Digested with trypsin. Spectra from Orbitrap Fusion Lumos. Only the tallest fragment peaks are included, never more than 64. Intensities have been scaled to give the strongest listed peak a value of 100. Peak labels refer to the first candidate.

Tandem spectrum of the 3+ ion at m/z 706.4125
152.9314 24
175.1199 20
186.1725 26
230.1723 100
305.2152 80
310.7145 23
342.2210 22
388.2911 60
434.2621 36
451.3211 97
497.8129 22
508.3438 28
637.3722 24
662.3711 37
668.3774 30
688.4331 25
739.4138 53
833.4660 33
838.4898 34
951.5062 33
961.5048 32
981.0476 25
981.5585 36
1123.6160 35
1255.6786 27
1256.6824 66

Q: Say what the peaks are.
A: whole tag (305.2152); b1 (434.2621); y1 (451.3211); b3^2 (497.8129); y2 (508.3438); y3 (668.3774); y4 (739.4138); y5 (838.4898); y8 (1123.6160)

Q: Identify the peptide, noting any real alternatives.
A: [TMTpro]-EQK[TMTpro]PSTVAC[Carbamidomethyl]GK[TMTpro]
Assignment confidence: 0.99
Next best: none close

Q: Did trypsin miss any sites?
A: No, none.

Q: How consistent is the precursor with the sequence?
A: Calculated m/z 706.4117 implies an error of +1.2 ppm.